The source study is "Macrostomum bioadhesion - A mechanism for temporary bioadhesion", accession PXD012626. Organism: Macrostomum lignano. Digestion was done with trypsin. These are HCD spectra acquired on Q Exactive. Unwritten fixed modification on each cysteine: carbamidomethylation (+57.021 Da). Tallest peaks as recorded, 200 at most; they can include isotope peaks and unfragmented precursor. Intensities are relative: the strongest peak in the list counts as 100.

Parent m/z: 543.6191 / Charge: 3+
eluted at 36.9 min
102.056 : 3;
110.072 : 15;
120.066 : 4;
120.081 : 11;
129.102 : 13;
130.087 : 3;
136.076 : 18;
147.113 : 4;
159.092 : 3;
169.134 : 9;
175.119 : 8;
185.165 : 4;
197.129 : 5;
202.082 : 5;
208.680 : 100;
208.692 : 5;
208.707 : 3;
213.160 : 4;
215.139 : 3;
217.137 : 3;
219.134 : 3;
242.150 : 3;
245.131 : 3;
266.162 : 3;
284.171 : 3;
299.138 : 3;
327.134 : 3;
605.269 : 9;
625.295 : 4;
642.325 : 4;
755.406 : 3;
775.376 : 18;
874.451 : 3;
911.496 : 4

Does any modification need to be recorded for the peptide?
Nope.

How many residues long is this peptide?
Peptide length = 14 residues.

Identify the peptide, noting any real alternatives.
#1 DRDFALGVIQETHK (99%)

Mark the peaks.
102.056 → imm E
110.072 → imm H
120.081 → imm F
129.102 → y1-H2O
130.087 → y1-NH3
147.113 → y1
242.150 → int(ALG)
266.162 → y2-H2O
284.171 → y2
605.269 → b5
625.295 → y5-NH3
642.325 → y5
755.406 → y6
775.376 → b7
874.451 → b8
911.496 → y8

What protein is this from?
Inorganic pyrophosphatase (A0A1I8G0H3), residues 309 to 322; the same sequence is also encoded elsewhere (other genes: 1).